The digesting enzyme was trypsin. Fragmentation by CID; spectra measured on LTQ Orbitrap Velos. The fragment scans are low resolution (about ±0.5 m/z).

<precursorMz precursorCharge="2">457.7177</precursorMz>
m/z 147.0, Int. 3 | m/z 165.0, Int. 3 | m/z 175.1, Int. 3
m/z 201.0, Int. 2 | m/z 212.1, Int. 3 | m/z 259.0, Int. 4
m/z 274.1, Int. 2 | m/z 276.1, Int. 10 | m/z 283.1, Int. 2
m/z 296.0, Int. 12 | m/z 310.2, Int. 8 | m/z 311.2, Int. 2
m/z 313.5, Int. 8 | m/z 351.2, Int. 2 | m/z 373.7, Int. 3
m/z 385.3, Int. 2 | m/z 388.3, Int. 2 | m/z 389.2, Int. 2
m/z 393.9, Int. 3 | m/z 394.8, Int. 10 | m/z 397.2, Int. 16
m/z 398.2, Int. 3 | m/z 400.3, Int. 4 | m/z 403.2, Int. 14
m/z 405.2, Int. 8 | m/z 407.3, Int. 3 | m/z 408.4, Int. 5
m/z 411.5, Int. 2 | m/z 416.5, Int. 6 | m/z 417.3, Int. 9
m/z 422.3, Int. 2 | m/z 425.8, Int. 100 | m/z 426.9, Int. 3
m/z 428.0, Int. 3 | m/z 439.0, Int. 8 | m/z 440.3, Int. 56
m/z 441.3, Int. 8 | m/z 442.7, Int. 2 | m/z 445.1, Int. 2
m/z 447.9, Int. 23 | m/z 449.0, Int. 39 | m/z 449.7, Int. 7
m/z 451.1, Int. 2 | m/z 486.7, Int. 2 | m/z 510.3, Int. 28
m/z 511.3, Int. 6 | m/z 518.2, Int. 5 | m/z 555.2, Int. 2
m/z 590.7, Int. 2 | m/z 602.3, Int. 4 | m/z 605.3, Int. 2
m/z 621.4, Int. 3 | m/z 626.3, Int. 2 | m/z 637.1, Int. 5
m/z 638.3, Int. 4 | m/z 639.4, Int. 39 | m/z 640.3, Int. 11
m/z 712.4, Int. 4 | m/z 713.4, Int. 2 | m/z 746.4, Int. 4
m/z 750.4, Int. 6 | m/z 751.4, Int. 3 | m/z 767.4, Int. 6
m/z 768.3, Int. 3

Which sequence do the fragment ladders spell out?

In neutral form, the 2+ precursor at m/z 457.7177 has a mass of 913.421 Da.

y series, C-terminal residue first, counted from water plus a proton (19.018):
y1 147.0: +128.0 = K/Q
y2 310.2: +163.2 = Y
y3 397.2: +87.0 = S
y4 510.3: +113.1 = L/I
y5 639.4: +129.1 = E
y6 767.4: +128.0 = K/Q
Whole peptide (MH+) minus the last y ion: 147.0 = a mass that would fit F, or M(+15.99)

b series, N-terminal end first, starting from the mass of a proton (1.007):
b2 276.1: +275.1 = a gap that may be C(+71.04) + T, or F + K/Q, or K/Q + M(+15.99) (this step gives no order)
b3 405.2: +129.1 = E
b4 518.2: +113.0 = L/I
b5 605.3: +87.1 = S
b6 768.3: +163.0 = Y
Last b ion to whole peptide (MH+, less water): 128.1 = K/Q

That gives [147.0](K/Q)ELSY(K/Q); these steps do not settle the rest. L is written for L/I.

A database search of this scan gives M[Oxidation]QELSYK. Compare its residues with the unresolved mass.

- M[Oxidation]: calculated 147.035, observed 147.0
Calculated mass 913.422 Da; observed 913.421 Da.

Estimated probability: 99%
Marked peaks:
449.0 → p-H2O++
639.4 → y5
510.3 → y4
397.2 → y3
640.3 → y5 13C
276.1 → b2
310.2 → y2
405.2 → b3
767.4 → y6
511.3 → y4 13C
518.2 → b4
259.0 → b2-NH3
768.3 → b6
398.2 → y3 13C
621.4 → y5-H2O
147.0 → y1
605.3 → b5